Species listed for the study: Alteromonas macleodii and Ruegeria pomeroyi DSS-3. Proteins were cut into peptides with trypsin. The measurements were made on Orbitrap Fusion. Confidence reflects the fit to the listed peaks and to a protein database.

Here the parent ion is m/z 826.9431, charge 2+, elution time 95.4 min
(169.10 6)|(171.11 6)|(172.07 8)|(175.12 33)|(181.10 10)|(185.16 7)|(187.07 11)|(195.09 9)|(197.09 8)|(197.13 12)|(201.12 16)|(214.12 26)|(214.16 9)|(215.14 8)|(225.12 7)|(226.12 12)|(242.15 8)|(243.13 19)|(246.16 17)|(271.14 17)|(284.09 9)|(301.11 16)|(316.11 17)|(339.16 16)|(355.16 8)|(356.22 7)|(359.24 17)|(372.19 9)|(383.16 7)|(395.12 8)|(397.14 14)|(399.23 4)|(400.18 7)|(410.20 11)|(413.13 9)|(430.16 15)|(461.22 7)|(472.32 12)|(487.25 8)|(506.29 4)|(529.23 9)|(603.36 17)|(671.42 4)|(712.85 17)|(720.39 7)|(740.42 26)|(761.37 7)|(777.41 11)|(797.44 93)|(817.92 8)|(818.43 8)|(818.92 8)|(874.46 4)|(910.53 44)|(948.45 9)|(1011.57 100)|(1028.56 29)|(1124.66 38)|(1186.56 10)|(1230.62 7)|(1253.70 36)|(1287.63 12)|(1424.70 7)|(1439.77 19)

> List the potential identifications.
VNGEEITLGHMIIAR (0.99)

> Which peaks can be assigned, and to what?
- int. LG, 171.11
- int. NG, 172.07
- y1, 175.12
- int. GE, 187.07
- int. GH, 195.09
- b2-NH3, 197.09
- int. IT-H2O, 197.13
- b2, 214.12
- int. IT, 215.14
- int. EI-H2O, 225.12
- int. EI, 243.13
- y2, 246.16
- b3, 271.14
- int. NGE, 301.11
- int. GEE, 316.11
- y3, 359.24
- a4, 372.19
- b4-NH3, 383.16
- y7(2+), 399.23
- b4, 400.18
- int. NGEE, 430.16
- y4, 472.32
- y9(2+), 506.29
- y5, 603.36
- y13(2+), 720.39
- y6, 740.42
- y14(2+), 777.41
- y7, 797.44
- precursor-NH3(2+), 818.43
- y8, 910.53
- y9, 1011.57
- y10, 1124.66
- y11, 1253.70
- y13, 1439.77

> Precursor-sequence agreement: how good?
A theoretical m/z of 826.9431 puts the error at 0.0 ppm.

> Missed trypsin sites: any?
No, none.

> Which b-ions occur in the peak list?
b2, b3 and b4.